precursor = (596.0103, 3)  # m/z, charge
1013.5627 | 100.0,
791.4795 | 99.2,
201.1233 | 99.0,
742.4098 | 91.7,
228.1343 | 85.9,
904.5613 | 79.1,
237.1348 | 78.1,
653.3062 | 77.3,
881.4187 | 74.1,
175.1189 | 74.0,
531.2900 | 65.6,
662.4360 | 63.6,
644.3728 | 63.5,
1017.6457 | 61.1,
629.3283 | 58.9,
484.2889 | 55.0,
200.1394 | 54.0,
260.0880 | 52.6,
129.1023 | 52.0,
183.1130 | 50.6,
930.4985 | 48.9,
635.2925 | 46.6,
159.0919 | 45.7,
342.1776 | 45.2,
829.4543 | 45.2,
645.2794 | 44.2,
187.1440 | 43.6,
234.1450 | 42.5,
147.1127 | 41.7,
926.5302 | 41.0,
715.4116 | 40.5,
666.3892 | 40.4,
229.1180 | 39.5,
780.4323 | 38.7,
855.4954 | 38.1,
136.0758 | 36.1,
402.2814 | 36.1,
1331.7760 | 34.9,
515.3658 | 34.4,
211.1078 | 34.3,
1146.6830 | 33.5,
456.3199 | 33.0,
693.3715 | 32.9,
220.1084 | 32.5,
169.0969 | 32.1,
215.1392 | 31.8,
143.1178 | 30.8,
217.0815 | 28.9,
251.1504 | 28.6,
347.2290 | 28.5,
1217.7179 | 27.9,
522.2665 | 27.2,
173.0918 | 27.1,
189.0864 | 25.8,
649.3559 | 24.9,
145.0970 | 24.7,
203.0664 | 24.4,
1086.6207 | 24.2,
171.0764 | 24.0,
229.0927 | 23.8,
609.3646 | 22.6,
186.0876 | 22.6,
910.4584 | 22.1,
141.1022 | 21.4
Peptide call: LNNLNAEILEFIVKR (50%); or LNNLNAELLEFIVKR (50%)
Leucine and isoleucine cannot be told apart here.
Neutral mass: 1785.009 Da
Peak identities under the best match: 791.4795 y6, 228.1343 b2, 904.5613 y7, 175.1189 y1, 662.4360 y5, 1017.6457 y8, 200.1394 a2, 342.1776 b3, 666.3892 y11 2+, 402.2814 y3, 1331.7760 y11, 515.3658 y4, 211.1078 b2-NH3, 1146.6830 y9, 1217.7179 y10, 609.3646 y10 2+

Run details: The sample analysed here came from Maribacter sp. MAR_2009_72. Experimental condition: strain: MAR_2009_72 (DSM 29384); material: cells; medium: HaHa_100V with 0.3 g/L casamino acids; treatment: galactose; dose: 2 g/L; time: harvest at OD600 0.25. Peptides were generated by digestion with trypsin. For these measurements the instrument was Q Exactive HF and fragmentation was done by HCD.